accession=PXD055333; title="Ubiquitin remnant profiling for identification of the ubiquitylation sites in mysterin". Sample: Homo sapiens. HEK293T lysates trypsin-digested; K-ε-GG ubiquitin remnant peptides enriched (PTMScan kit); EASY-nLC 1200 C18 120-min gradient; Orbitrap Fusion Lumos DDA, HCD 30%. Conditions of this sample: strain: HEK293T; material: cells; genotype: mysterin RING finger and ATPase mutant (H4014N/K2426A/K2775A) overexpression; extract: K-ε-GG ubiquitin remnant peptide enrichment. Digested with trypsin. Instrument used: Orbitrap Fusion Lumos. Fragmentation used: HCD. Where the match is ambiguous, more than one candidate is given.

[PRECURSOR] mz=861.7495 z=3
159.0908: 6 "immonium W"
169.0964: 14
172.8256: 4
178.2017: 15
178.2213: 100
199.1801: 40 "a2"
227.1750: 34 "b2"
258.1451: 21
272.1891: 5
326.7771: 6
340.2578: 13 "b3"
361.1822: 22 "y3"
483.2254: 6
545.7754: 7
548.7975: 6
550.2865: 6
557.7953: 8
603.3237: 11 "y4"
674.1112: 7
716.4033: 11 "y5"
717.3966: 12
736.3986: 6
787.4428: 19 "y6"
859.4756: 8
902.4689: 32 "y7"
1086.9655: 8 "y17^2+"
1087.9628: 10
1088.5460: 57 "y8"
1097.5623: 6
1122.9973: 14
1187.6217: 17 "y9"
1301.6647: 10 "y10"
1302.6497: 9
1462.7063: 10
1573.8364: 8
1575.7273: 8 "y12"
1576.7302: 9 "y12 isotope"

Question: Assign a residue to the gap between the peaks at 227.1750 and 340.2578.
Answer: The observed gap, 113.0828, agrees with the residue mass of leucine or isoleucine (L/I), 113.0841.

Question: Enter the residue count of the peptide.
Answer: A total of 21 residues.

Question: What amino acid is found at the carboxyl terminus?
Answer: R = arginine.

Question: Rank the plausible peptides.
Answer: LLLAGYDDFNC(+57.02)NVWDALK(+114.04)ADR (99%)

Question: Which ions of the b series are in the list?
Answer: b2 and b3.

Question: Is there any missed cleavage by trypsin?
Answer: No, none.